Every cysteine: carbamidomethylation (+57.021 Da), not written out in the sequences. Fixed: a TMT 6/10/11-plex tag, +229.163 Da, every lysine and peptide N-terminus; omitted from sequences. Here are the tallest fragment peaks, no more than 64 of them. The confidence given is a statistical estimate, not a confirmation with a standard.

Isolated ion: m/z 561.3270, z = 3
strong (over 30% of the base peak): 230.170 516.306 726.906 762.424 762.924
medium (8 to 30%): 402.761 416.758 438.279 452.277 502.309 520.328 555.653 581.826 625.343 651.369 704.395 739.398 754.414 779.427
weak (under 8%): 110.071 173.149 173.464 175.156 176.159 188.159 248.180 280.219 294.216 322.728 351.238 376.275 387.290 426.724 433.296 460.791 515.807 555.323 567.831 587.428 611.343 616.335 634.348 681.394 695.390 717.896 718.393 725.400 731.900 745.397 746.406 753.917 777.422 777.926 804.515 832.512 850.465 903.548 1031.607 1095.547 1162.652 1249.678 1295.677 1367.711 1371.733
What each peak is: none
Rank 1: not identified
Precursor neutral mass: 1680.959 Da

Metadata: The biological source of the sample is Thermochaetoides thermophila. Experimental condition: strain: CGMCC 3.17990; material: mycelium; medium: CCM medium; time: 3 days growth; temperature: 30, 50 and 55 °C mixed in one TMT set; fraction: 8. Enzyme used for proteolysis: trypsin. Fragmentation: HCD; instrument: Q Exactive Plus.